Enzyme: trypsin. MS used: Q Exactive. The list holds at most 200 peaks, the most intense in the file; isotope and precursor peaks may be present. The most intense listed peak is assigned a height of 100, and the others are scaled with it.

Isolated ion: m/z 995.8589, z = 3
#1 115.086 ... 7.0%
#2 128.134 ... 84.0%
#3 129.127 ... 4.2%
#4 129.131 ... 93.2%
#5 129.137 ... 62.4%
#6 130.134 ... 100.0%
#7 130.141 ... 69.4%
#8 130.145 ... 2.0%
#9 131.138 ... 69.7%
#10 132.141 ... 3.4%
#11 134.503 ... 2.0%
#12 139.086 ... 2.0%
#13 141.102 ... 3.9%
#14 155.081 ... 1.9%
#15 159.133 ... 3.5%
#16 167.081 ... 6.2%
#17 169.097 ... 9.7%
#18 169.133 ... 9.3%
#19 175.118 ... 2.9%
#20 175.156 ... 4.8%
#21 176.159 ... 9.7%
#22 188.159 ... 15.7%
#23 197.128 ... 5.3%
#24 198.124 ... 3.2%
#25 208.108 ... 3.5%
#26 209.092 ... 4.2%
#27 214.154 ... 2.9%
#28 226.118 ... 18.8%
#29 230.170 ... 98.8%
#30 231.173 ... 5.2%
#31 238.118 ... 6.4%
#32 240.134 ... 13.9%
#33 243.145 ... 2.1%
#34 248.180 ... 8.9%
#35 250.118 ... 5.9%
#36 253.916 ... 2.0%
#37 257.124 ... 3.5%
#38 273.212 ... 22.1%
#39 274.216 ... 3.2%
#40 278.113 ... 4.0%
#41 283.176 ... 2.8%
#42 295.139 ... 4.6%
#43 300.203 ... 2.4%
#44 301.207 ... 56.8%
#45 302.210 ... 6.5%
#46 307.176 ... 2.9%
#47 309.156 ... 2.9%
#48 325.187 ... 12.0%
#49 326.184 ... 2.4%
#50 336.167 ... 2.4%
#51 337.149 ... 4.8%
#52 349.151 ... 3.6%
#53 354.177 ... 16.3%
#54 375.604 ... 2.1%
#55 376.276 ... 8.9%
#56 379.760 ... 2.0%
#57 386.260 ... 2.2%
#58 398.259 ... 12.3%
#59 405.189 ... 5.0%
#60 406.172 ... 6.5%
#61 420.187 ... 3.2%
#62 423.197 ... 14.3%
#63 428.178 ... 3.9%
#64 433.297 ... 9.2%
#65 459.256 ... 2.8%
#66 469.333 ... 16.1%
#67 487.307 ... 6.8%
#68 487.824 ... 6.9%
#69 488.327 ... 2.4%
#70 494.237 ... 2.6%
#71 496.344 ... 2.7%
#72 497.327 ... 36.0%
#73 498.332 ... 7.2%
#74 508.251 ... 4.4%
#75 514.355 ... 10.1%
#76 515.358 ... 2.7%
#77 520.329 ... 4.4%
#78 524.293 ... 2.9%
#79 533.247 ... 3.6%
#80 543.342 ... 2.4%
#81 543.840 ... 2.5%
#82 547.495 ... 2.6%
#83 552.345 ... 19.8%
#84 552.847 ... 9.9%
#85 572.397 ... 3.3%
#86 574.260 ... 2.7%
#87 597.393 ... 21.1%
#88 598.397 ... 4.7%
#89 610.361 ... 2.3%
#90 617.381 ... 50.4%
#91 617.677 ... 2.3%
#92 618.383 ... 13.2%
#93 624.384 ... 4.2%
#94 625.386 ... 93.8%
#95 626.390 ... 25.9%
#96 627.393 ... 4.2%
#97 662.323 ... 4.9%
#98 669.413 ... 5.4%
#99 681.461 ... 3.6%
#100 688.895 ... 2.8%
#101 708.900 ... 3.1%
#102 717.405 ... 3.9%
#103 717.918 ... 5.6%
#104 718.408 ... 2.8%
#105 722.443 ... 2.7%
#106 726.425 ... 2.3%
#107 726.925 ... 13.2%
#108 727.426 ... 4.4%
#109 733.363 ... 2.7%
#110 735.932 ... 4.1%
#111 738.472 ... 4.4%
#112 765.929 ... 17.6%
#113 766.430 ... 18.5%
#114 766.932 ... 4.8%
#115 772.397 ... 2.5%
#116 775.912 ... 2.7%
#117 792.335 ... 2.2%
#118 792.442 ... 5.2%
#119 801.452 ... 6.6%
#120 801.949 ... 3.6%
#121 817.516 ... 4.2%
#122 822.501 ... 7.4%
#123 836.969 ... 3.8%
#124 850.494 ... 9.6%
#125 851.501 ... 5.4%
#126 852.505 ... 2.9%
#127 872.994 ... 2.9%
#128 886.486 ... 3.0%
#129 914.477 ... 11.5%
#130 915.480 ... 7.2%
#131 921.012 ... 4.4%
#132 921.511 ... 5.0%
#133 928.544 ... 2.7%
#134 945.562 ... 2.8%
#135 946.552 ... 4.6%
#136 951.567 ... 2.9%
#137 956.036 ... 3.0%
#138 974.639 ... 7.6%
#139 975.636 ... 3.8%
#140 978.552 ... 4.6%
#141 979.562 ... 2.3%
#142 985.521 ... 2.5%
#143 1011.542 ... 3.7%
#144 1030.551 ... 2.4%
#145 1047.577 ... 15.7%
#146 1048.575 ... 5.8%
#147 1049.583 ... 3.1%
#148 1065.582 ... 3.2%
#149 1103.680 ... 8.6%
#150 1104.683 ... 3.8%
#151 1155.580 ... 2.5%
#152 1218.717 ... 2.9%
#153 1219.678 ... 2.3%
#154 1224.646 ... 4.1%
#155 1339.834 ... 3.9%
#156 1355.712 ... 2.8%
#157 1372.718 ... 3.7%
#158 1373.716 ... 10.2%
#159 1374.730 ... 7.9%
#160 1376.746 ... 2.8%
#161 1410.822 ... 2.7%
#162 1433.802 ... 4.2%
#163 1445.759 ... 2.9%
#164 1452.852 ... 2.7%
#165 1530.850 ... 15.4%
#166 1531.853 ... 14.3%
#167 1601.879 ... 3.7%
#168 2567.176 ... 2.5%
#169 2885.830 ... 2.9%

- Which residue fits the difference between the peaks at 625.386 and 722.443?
  The residue matching the gap of 97.057 is proline (P), residue mass 97.053.

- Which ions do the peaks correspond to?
  376.276 y1; 433.297 y2; 520.329 y3; 617.381 y4; 974.639 y5; 487.824 y5++; 1103.680 y6; 552.345 y6++; 1218.717 y7; 688.895 y9++; 1433.802 y10; 717.405 y10++; 1530.850 y11; 765.929 y11++; 1601.879 y12; 801.452 y12++; 836.969 y13++; 921.012 y15++; 301.207 b1; 398.259 b2; 497.327 b3; 625.386 b4; 722.443 b5; 850.494 b6; 978.552 b7; 543.342 y6-H2O++; 792.442 y12-H2O++; 1047.577 b8-H3PO4; 273.212 a1; 469.333 a3; 597.393 a4; 822.501 a6; 141.102 internal PA-CO; 155.081 internal PG; 169.097 internal PA; 169.133 internal PV-CO; 197.128 internal PV; 198.124 internal QP-CO; 226.118 internal QP; 240.134 internal PAA; 257.124 internal QQ; 325.187 internal PVQ; 354.177 internal QPQ; 428.178 internal PGGTD; 487.307 internal EK[TMT6plex]; 230.170 whole tag; 128.134 reporter ion; 129.127 reporter ion; 129.131 reporter ion; 129.137 reporter ion; 130.134 reporter ion; 130.141 reporter ion; 130.145 reporter ion; 131.138 reporter ion; 132.141 reporter ion iso1; 231.173 whole tag iso1; 274.216 a1 iso1; 302.210 b1 iso1; 488.327 y5++ iso1; 498.332 b3 iso1; 543.840 y6-H2O++ iso1; 552.847 y6++ iso1; 598.397 a4 iso1; 618.383 y4 iso1; 626.390 b4 iso1; 627.393 b4 iso2; 766.430 y11++ iso1; 766.932 y11++ iso2; 801.949 y12++ iso1; 851.501 b6 iso1; 852.505 b6 iso2; 921.511 y15++ iso1; 975.636 y5 iso1; 979.562 b7 iso1; 1048.575 b8-H3PO4 iso1; 1049.583 b8-H3PO4 iso2; 1104.683 y6 iso1; 1531.853 y11 iso1

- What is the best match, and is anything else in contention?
    [TMT6plex]-APVQPQQS[Phospho]PAAAPGGTDEK[TMT6plex]PSGK[TMT6plex] - 99%

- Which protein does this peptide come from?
  26S proteasome non-ATPase regulatory subunit 2 (PSMD2, Q13200), residues 9 to 31.

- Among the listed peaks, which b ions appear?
  b1, b2, b3, b4, b5, b6 and b7.

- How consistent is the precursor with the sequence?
  The m/z should be 995.8598 in theory, so the error is -0.9 ppm.

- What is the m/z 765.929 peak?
  The annotation at m/z 765.929 is y11++, which stands for the last 11 residues (PGGTDEKPSGK), charge 2+.